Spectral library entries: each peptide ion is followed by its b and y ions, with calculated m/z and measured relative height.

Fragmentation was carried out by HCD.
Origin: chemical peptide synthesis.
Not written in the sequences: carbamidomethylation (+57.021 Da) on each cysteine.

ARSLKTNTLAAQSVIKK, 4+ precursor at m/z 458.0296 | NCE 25
147.113; 0.222 = y(1)+
275.208; 0.222 = y(2)+
287.700; 0.222 = y(5)++
351.729; 0.111 = y(6)++
388.292; 0.667 = y(3)+
428.262; 0.222 = b(4)+
436.751; 0.333 = b(8)++
479.308; 0.111 = y(9)++
487.360; 0.333 = y(4)+
493.293; 0.222 = b(9)++
528.812; 0.667 = b(10)++
529.832; 0.111 = y(10)++
556.357; 0.111 = b(5)+
564.330; 0.778 = b(11)++
574.392; 1.000 = y(5)+
628.359; 0.222 = b(12)++
671.875; 0.111 = b(13)++

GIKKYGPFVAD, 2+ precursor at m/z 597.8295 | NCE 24
134.045; 0.100 = y(1)+
171.113; 0.380 = b(2)+
205.082; 0.380 = y(2)+
299.208; 0.050 = b(3)+
304.150; 0.120 = y(3)+
427.303; 0.110 = b(4)+
446.258; 0.280 = b(8)++
495.792; 0.660 = b(9)++
512.777; 0.510 = y(9)++
531.311; 1.000 = b(10)++
548.271; 0.080 = y(5)+
569.319; 0.040 = y(10)++
590.366; 0.160 = b(5)+
605.293; 0.120 = y(6)+
647.388; 0.080 = b(6)+
744.440; 0.030 = b(7)+
768.356; 0.080 = y(7)+
891.509; 0.410 = b(8)+
896.451; 0.210 = y(8)+
990.577; 0.220 = b(9)+
1024.546; 0.170 = y(9)+

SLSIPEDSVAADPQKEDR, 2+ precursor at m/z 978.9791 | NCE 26
175.119; 0.050 = y(1)+
201.123; 0.080 = b(2)+
288.155; 0.250 = b(3)+
401.239; 0.030 = b(4)+
419.188; 0.030 = y(3)+
772.395; 0.550 = y(6)+
778.863; 1.000 = y(14)++
835.405; 0.130 = y(15)++
878.921; 0.210 = y(16)++
887.422; 0.080 = y(7)+
935.463; 0.100 = y(17)++
958.459; 0.090 = y(8)+
1029.496; 0.090 = y(9)+
1128.564; 0.040 = y(10)+
1185.563; 0.110 = b(12)+
1215.596; 0.050 = y(11)+
1556.719; 0.310 = y(14)+

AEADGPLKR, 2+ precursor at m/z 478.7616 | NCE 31
175.119; 0.170 = y(1)+
201.087; 0.890 = b(2)+
285.690; 0.290 = y(5)++
343.203; 0.170 = y(6)++
378.722; 0.360 = y(7)++
443.243; 0.160 = y(8)++
513.351; 0.240 = y(4)+
570.372; 0.920 = y(5)+
685.399; 0.490 = y(6)+
756.436; 1.000 = y(7)+
885.479; 0.130 = y(8)+

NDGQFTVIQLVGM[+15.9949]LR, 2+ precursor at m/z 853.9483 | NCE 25
175.119; 0.110 = y(1)+
230.077; 0.220 = b(2)+
287.099; 0.080 = b(3)+
288.203; 0.110 = y(2)+
415.157; 0.430 = b(4)+
435.238; 0.110 = y(3)+
492.260; 0.830 = y(4)+
562.226; 0.270 = b(5)+
591.328; 0.430 = y(5)+
646.873; 0.020 = y(11)++
663.273; 0.120 = b(6)+
704.412; 0.330 = y(6)+
710.903; 0.040 = y(12)++
739.413; 0.040 = y(13)++
762.342; 0.170 = b(7)+
832.471; 0.690 = y(7)+
875.426; 0.120 = b(8)+
945.555; 1.000 = y(8)+
1003.484; 0.070 = b(9)+
1044.623; 0.410 = y(9)+
1116.568; 0.130 = b(10)+
1145.671; 0.590 = y(10)+
1215.637; 0.120 = b(11)+
1272.658; 0.020 = b(12)+
1292.740; 0.500 = y(11)+
1419.694; 0.020 = b(13)+
1420.798; 0.020 = y(12)+
1477.820; 0.020 = y(13)+
1532.778; 0.020 = b(14)+

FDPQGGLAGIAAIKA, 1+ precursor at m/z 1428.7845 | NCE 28
473.308; 0.030 = y(5)+
586.392; 0.010 = y(6)+
643.414; 0.080 = y(7)+
714.451; 0.050 = y(8)+
715.341; 0.040 = b(7)+
786.378; 0.060 = b(8)+
843.400; 0.060 = b(9)+
884.556; 0.020 = y(10)+
941.578; 0.050 = y(11)+
956.484; 0.150 = b(10)+
1027.521; 0.100 = b(11)+
1098.558; 0.150 = b(12)+
1166.689; 1.000 = y(13)+
1211.642; 0.200 = b(13)+
1339.737; 0.040 = b(14)+

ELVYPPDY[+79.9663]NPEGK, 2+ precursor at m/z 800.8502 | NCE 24
204.134; 0.020 = y(2)+
243.134; 0.170 = b(2)+
342.202; 0.440 = b(3)+
430.230; 0.020 = y(4)+
500.195; 0.020 = y(8)++
505.266; 0.120 = b(4)+
548.721; 0.840 = y(9)++
602.318; 0.010 = b(5)+
630.253; 0.320 = y(10)++
787.302; 0.010 = y(6)+
999.382; 0.130 = y(8)+
1096.435; 1.000 = y(9)+
1259.498; 0.120 = y(10)+
1358.566; 0.020 = y(11)+

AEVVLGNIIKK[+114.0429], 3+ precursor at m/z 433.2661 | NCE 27
201.087; 1.000 = b(2)+
261.156; 0.140 = y(1)+
300.155; 0.330 = b(3)+
308.213; 0.020 = y(4)++
365.235; 0.060 = y(5)++
389.251; 0.270 = y(2)+
399.224; 0.110 = b(4)+
450.287; 0.230 = y(7)++
499.821; 0.070 = y(8)++
502.335; 0.490 = y(3)+
549.356; 0.040 = y(9)++
615.419; 0.170 = y(4)+
683.372; 0.020 = b(7)+
729.462; 0.280 = y(5)+
786.483; 0.750 = y(6)+
796.456; 0.010 = b(8)+
899.567; 0.470 = y(7)+
998.636; 0.030 = y(8)+

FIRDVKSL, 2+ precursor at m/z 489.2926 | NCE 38
132.102; 0.888 = y(1)+
219.134; 0.428 = y(2)+
261.160; 0.061 = b(2)+
316.182; 0.112 = b(5)++
380.229; 0.082 = b(6)++
417.261; 0.143 = b(3)+
423.745; 0.377 = b(7)++
532.288; 1.000 = b(4)+
631.356; 0.408 = b(5)+
759.451; 0.725 = b(6)+
830.509; 0.092 = y(7)+
846.483; 0.153 = b(7)+

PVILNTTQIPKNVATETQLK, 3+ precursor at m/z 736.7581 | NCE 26
147.113; 0.018 = y(1)+
197.128; 0.625 = b(2)+
260.197; 0.036 = y(2)+
310.213; 0.322 = b(3)+
423.297; 0.089 = b(4)+
489.303; 0.054 = y(4)+
537.340; 0.036 = b(5)+
614.848; 0.250 = y(11)++
660.388; 0.018 = b(12)++
671.390; 0.125 = y(12)++
709.922; 0.036 = b(13)++
719.393; 0.071 = y(6)+
735.420; 0.018 = y(13)++
785.944; 0.089 = y(14)++
790.430; 0.125 = y(7)+
836.467; 0.125 = y(15)++
867.493; 0.071 = b(8)+
889.499; 0.036 = y(8)+
893.489; 0.536 = y(16)++
950.031; 0.643 = y(17)++
980.578; 0.089 = b(9)+
1003.542; 0.071 = y(9)+
1006.573; 1.000 = y(18)++
1056.107; 0.143 = y(19)++
1228.690; 0.196 = y(11)+

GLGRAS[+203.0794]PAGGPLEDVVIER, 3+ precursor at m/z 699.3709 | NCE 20
175.119; 0.070 = y(1)+
304.162; 0.220 = y(2)+
417.246; 0.250 = y(3)+
516.314; 0.330 = y(4)+
535.298; 1.000 = y(9)++
563.809; 0.090 = y(10)++
592.320; 0.240 = y(11)++
615.382; 0.220 = y(5)+
676.364; 0.290 = y(13)++
683.852; 0.080 = b(13)++
730.409; 0.580 = y(6)+
821.420; 0.400 = y(14)++
859.452; 0.450 = y(7)+
934.989; 0.700 = y(16)++
963.500; 0.090 = y(17)++
1027.517; 0.280 = b(10)+
1069.589; 0.130 = y(9)+

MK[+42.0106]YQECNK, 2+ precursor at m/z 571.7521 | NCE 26
147.113; 0.040 = y(1)+
261.156; 0.050 = y(2)+
302.153; 0.660 = b(2)+
421.186; 0.120 = y(3)+
465.217; 0.120 = b(3)+
506.232; 0.210 = y(7)++
550.229; 0.140 = y(4)+
593.275; 0.040 = b(4)+
678.288; 0.190 = y(5)+
722.318; 0.040 = b(5)+
841.351; 1.000 = y(6)+
882.348; 0.010 = b(6)+
1011.456; 0.110 = y(7)+